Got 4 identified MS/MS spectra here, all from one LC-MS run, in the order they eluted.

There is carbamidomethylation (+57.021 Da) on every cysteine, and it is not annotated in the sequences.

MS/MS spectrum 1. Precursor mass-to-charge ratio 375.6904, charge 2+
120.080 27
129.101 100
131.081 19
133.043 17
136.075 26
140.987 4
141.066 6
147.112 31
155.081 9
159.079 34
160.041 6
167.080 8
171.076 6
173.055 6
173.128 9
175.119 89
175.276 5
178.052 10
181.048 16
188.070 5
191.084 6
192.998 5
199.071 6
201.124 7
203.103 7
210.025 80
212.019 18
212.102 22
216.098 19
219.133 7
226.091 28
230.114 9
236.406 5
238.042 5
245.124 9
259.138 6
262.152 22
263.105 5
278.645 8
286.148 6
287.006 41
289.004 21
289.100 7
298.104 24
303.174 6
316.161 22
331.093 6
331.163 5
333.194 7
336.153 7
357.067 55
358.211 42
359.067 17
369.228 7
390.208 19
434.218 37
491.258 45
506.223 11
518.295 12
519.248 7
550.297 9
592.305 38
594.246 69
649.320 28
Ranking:
  TGTTQSR: 95%
Monoisotopic mass: 749.3668 Da; Bonds covered: 6 of 6; Order not shown by the fragments: none
What each peak is:
- 175.119: y1
- 262.152: y2
- 390.208: y3
- 491.258: y4
- 592.305: y5
- 649.320: y6
- 159.079: b2
- 245.124: y2-NH3
- 316.161: y6-H2O^2
- 141.066: b2-H2O
- 131.081: a2
- 331.163: internal TTQ

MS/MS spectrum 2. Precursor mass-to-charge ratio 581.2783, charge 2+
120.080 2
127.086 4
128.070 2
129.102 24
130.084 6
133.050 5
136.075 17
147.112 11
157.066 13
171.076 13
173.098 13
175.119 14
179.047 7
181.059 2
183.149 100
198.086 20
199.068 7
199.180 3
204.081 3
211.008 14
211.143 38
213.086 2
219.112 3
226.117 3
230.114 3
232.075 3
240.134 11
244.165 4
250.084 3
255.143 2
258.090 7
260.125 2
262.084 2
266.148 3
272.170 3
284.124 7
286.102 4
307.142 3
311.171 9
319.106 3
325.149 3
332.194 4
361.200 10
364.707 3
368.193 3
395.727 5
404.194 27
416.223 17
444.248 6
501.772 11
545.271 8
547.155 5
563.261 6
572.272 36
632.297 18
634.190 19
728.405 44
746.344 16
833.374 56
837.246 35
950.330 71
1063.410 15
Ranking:
  QSISNSESGPR: 99%
Monoisotopic mass: 1160.5422 Da; Bonds covered: 6 of 10; Order not shown by the fragments: Q1-N5
What each peak is:
- 175.119: y1
- 272.170: y2
- 416.223: y4
- 545.271: y5
- 632.297: y6
- 746.344: b7
- 833.374: b8
- 255.143: y2-NH3
- 198.086: b2-H2O
- 199.068: b2-NH3
- 311.171: b3-H2O
- 572.272: p-H2O^2

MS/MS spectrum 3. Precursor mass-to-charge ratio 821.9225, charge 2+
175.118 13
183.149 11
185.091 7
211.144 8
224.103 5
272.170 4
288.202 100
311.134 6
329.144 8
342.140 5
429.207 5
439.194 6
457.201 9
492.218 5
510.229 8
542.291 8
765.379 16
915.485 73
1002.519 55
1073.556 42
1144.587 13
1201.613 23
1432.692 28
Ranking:
  LPSGSGAASPTGSAVDIR: 99%
Monoisotopic mass: 1641.8322 Da; Bonds covered: 9 of 17; Order not shown by the fragments: S3-S5, P10-D16
What each peak is:
- 175.118: y1
- 288.202: y2
- 915.485: y9
- 1002.519: y10
- 1073.556: y11
- 1144.587: y12
- 1201.613: y13
- 1432.692: y16
- 765.379: y17^2
- 211.144: b2
- 183.149: a2
- 185.091: internal PS
- 329.144: internal PSGS
- 457.201: internal PSGSGA

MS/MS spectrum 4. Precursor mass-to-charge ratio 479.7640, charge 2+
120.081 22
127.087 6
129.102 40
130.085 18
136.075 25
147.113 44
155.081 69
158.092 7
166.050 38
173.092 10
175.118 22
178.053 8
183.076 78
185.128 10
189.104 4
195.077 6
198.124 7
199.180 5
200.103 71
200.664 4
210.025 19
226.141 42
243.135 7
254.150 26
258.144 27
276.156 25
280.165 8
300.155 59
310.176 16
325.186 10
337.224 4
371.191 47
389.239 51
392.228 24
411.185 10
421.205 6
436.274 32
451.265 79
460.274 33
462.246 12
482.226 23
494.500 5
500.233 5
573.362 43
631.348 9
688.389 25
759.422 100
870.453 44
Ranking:
  AQADLALEK: 99%
Monoisotopic mass: 957.5131 Da; Bonds covered: 7 of 8; Order not shown by the fragments: A1-Q2
What each peak is:
- 147.113: y1
- 276.156: y2
- 389.239: y3
- 460.274: y4
- 573.362: y5
- 688.389: y6
- 759.422: y7
- 200.103: b2
- 129.102: y1-H2O
- 130.085: y1-NH3
- 258.144: y2-H2O
- 870.453: y8-NH3
- 183.076: b2-NH3
- 482.226: b5-NH3
- 185.128: internal LA
- 243.135: internal LE
- 300.155: internal ADL
- 371.191: internal ADLA

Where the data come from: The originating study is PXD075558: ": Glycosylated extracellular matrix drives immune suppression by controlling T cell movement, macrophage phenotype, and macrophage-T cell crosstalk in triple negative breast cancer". The sample under study is from Homo sapiens. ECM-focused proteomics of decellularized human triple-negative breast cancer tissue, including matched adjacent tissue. The digesting enzyme was trypsin. Which instrument? Q Exactive.